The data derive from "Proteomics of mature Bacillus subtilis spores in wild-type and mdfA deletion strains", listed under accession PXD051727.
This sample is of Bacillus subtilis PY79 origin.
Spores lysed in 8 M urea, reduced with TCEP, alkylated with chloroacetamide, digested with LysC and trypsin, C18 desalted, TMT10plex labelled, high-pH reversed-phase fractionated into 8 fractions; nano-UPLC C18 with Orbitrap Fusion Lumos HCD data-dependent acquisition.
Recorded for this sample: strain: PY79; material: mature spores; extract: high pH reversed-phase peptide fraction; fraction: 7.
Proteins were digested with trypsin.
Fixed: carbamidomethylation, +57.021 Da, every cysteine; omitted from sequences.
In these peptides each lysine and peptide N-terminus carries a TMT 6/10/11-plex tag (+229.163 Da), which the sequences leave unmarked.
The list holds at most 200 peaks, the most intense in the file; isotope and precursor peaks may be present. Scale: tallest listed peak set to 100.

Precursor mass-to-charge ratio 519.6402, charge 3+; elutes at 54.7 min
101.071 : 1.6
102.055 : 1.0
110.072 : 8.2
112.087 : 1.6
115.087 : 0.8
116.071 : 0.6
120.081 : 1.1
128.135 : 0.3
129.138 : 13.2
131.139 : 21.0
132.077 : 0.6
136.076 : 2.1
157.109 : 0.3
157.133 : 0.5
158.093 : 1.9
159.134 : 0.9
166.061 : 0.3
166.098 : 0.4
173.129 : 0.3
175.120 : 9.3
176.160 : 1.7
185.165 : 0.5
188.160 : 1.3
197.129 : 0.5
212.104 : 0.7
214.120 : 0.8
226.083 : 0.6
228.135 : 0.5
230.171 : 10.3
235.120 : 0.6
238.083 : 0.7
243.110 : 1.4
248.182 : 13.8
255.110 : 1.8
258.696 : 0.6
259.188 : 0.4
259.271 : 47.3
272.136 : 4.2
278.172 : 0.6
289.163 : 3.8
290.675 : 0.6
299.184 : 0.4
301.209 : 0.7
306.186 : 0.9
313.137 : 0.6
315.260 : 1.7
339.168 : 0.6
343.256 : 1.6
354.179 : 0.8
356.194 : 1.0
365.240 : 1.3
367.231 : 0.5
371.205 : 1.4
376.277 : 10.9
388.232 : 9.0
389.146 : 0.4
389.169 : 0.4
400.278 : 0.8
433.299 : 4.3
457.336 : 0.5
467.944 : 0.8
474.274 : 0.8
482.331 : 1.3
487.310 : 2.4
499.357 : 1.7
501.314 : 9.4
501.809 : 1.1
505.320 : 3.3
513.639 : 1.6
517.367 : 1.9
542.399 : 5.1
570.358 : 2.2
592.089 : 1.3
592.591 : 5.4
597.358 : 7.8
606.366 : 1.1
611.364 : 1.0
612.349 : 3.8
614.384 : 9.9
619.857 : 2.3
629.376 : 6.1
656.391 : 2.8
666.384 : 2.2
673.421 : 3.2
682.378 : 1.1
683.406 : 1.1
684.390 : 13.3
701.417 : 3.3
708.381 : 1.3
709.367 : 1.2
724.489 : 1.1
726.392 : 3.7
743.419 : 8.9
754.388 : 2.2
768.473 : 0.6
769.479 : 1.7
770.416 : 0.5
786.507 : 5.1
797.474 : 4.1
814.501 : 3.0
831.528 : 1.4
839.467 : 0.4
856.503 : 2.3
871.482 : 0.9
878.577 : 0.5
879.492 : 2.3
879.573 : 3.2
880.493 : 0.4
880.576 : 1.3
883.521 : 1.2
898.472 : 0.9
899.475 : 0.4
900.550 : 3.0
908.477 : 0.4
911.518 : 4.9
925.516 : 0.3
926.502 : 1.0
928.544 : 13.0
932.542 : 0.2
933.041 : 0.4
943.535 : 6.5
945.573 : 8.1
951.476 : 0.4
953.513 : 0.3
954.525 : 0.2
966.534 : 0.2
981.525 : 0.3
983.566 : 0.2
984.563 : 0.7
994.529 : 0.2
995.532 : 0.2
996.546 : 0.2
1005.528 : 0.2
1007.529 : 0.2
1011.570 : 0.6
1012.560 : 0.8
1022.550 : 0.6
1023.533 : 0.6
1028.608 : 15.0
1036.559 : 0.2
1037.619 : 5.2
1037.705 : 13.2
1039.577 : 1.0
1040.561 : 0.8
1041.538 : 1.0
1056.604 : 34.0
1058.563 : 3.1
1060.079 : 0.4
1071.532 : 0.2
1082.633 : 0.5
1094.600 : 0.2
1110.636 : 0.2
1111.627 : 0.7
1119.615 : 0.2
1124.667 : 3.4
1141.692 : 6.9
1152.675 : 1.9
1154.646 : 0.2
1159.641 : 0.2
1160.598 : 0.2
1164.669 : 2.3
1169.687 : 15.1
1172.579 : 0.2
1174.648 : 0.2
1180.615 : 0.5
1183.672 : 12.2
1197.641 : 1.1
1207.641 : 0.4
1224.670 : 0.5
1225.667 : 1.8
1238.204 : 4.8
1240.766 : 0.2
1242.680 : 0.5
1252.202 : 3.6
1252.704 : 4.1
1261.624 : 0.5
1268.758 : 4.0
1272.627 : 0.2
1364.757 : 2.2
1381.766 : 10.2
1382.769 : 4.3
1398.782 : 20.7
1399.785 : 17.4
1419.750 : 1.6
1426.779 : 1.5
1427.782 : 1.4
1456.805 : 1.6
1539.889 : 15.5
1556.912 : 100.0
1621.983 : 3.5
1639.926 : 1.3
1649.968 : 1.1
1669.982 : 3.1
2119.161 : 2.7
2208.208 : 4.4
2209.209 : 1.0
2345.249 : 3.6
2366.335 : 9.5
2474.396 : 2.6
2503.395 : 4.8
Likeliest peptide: LRDSLNQLVNR (prob. 99%)
Modifications: only the fixed ones
Formula: C63[13C]4H118N21[15N]O20
Calculated mass: 1555.8997 Da
Precursor error: -0.6 ppm
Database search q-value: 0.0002
Protein: Surfactin synthase subunit 2 (srfAB, Q04747)
Residues: 2136-2146
Order not fixed by the main ion series: none
Annotated peaks: 101.071 = imm. Q | 112.087 = imm. R-NH3 | 128.135 = reporter ion | 129.138 = reporter ion | 131.139 = reporter ion | 157.109 = y1-H2O | 158.093 = y1-NH3 | 175.120 = y1 | 230.171 = cleaved tag | 272.136 = y2-NH3 | 289.163 = y2 | 299.184 = b3-NH3++ | 315.260 = a1 | 343.256 = b1 | 356.194 = int. LNQ | 371.205 = y3-NH3 | 388.232 = y3 | 482.331 = b2-NH3 | 499.357 = b2 | 501.314 = y4 | 513.639 = p-H2O+++ | 597.358 = b3-NH3 | 612.349 = y5-NH3 | 614.384 = b3 | 629.376 = y5 | 673.421 = a4 | 683.406 = b4-H2O | 684.390 = b4-NH3 | 701.417 = b4 | 726.392 = y6-NH3 | 743.419 = y6 | 786.507 = a5 | 797.474 = b5-NH3 | 814.501 = b5 | 856.503 = y7 | 900.550 = a6 | 911.518 = b6-NH3 | 925.516 = y8-H2O | 926.502 = y8-NH3 | 928.544 = b6 | 943.535 = y8 | 1028.608 = a7 | 1039.577 = b7-NH3 | 1040.561 = y9-H2O | 1041.538 = y9-NH3 | 1056.604 = b7 | 1058.563 = y9 | 1141.692 = a8 | 1169.687 = b8 | 1197.641 = y10-NH3 | 1240.766 = a9 | 1268.758 = b9 | 1556.912 = p